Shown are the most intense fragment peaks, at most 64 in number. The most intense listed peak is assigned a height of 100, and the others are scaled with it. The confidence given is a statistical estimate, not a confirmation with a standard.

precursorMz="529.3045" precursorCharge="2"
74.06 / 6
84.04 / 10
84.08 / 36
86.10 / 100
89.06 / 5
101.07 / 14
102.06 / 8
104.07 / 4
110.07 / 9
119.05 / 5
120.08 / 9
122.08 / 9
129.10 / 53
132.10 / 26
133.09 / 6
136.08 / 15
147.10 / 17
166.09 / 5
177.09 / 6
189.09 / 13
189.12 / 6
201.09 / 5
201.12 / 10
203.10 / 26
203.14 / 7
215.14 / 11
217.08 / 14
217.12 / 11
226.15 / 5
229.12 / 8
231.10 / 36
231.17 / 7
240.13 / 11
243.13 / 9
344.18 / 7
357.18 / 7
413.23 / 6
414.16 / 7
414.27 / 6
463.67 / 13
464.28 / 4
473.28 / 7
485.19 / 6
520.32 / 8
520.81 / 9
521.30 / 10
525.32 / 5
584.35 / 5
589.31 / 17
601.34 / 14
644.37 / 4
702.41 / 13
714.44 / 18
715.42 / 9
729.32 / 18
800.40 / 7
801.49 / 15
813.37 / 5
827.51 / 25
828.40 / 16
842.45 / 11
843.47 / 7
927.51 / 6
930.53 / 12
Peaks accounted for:
74.06,a1
84.04,Imm-E-H2O
86.10,Imm-L/I
101.07,Imm-Q
102.06,Imm-E
132.10,y1
189.12,y2
203.10,a2
231.10,b2
344.18,b3
601.34,y5
827.51,y7
ID: TEIIRQQGL, very high
Modifications: none; Chemical formula: C45H80N14O15; Monoisotopic mass: 1056.5928 Da; Precursor error: +1.6 ppm; Intensity explained: 34%; Backbone bonds with an ion: 5 of 8; Protein match: Plectin (PLEC, Q15149); Observed mass: 1056.594 Da

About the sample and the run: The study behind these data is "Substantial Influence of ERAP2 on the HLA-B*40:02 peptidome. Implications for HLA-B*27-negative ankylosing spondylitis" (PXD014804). The analysed material came from Homo sapiens. Measurement was carried out with no protease digestion. Instrument and fragmentation method: Q Exactive, HCD.